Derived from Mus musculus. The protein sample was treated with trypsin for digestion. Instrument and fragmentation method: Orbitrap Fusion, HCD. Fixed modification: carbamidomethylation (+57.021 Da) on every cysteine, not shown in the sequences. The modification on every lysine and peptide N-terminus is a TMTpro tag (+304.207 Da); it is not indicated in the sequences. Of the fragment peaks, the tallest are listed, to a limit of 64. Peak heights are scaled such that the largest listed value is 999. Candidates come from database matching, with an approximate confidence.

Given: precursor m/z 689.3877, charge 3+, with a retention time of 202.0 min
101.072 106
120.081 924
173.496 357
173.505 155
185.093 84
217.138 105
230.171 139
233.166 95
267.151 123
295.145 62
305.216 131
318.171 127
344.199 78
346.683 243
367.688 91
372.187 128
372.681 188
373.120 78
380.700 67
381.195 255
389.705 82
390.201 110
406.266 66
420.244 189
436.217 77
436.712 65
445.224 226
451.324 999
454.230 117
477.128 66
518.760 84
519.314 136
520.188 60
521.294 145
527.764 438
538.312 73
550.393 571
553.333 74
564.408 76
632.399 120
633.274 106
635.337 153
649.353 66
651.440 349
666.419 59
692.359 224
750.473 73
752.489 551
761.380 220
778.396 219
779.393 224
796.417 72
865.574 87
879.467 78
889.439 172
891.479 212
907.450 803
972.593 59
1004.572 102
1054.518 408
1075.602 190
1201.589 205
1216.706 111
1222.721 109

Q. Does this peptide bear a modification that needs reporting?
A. None to report.

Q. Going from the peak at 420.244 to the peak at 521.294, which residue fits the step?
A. The step is 101.050; threonine (T) has residue mass 101.048 and matches it.

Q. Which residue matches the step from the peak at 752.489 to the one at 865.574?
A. Between the peaks lies a gap of 113.085, matching leucine or isoleucine (L/I), for which the residue mass is 113.084.

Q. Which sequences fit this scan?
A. {"DTNGSQFFITTVK": "99%"}

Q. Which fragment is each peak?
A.
y_1	451.324
y_2	550.393
y_3	651.440
y_4	752.489
y_5	865.574
b_1	420.244
b_2	521.294
b_3	635.337
b_4	692.359
b_5	779.393
b_6	907.450
b_7	1054.518
b_8	1201.589
b_5-H2O	761.380
b_6-H2O	889.439
int. FF-CO	267.151
int. FF	295.145
imm(Q)	101.072
imm(F)	120.081
intact tag	305.216

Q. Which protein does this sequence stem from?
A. Peptidyl-prolyl cis-trans isomerase B (Ppib, P24369), residues 146 to 158.

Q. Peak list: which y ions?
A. y1, y2, y3, y4 and y5.

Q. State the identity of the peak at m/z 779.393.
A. That's b_5 at m/z 779.393, in other words the first 5 residues (DTNGS), charge 1+.